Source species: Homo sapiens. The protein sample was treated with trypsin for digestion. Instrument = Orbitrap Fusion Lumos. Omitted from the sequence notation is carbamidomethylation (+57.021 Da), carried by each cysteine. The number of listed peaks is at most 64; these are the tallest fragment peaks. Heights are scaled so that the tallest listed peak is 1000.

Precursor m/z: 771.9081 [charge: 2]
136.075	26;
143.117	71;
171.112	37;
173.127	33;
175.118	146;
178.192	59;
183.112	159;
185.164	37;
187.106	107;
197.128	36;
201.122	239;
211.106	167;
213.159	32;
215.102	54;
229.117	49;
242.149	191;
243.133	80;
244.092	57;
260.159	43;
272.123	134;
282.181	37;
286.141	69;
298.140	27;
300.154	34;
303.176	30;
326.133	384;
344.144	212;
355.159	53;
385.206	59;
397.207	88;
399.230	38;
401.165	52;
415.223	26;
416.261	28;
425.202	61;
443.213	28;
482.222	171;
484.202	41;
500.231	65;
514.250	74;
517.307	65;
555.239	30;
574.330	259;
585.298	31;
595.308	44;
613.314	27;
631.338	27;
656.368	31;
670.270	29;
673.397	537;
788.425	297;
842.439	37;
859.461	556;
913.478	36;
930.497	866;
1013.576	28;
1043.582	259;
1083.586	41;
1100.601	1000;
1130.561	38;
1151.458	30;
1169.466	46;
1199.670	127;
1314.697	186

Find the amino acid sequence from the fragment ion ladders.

Precursor at m/z 771.9081 and 2+, hence neutral mass 1541.802 Da.

y series, C-terminal residue first, counted from water plus a proton (19.018):
y1 175.118: +156.100 = R
y2 303.176: +128.058 = Q
y3 416.261: +113.085 = L/I
y4 517.307: +101.046 = T
y5 574.330: +57.023 = G
y6 673.397: +99.067 = V
y7 788.425: +115.028 = D
y8 859.461: +71.036 = A
y9 930.497: +71.036 = A
y10 1043.582: +113.085 = L/I
y11 1100.601: +57.019 = G
y12 1199.670: +99.069 = V
y13 1314.697: +115.027 = D
MH+ - last y ion: 228.11 = maybe D + L/I, or E + V, or M + P; order not shown

For the b series, read from the N-terminus and start from a proton (1.007):
b2 229.117: +228.110 = maybe D + L/I, or E + V, or M + P; order not shown
b3 344.144: +115.027 = D
b4 443.213: +99.069 = V
b5 500.231: +57.018 = G
b6 613.314: +113.083 = L/I

The steps fix [gap 228.110]DVGLAADVGTLQR, where a mass stands for residues that they leave open. L stands for leucine or isoleucine, which have the same mass.

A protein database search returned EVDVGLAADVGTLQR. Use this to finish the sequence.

EV weighs 228.111, for the gap of 228.110.
Calculated mass 1541.805 Da; observed 1541.802 Da.

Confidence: 0.99
Labelled peaks: y1 at 175.118; y2 at 303.176; y3 at 416.261; y4 at 517.307; y5 at 574.330; y6 at 673.397; y7 at 788.425; y8 at 859.461; y9 at 930.497; y10 at 1043.582; y11 at 1100.601; y12 at 1199.670; y13 at 1314.697; b2 at 229.117; b3 at 344.144; b4 at 443.213; b5 at 500.231; b6 at 613.314; y3-NH3 at 399.230; y6-NH3 at 656.368; y8-NH3 at 842.439; y9-NH3 at 913.478; b2-H2O at 211.106; b3-H2O at 326.133; b4-H2O at 425.202; b5-H2O at 482.222; b6-H2O at 595.308; a2 at 201.122; int. GL-CO at 143.117; int. GL at 171.112; int. VD-CO at 187.106; int. VD at 215.102; int. LQ at 242.149; int. DVG at 272.123; int. ADV at 286.141; int. DVGL at 385.206